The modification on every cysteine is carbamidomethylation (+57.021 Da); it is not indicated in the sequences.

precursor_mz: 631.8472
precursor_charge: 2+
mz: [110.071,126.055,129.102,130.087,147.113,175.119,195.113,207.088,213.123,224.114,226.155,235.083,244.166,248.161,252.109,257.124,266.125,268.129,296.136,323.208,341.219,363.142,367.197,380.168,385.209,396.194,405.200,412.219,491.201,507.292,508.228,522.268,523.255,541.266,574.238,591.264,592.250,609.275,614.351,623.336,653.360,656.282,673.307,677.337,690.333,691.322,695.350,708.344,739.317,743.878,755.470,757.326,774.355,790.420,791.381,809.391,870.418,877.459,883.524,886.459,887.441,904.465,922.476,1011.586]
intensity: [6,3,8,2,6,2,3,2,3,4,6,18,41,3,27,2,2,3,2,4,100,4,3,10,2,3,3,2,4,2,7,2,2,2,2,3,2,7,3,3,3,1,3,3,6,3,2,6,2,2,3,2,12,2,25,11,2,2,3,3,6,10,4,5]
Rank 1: not identified

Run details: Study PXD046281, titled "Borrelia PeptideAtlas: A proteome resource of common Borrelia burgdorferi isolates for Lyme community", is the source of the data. The biological material was derived from Borreliella burgdorferi. Sample details: run type: fraction series; strain: B31-5A4; extract: total proteome, high pH reversed-phase fractionation; fraction: fraction 1.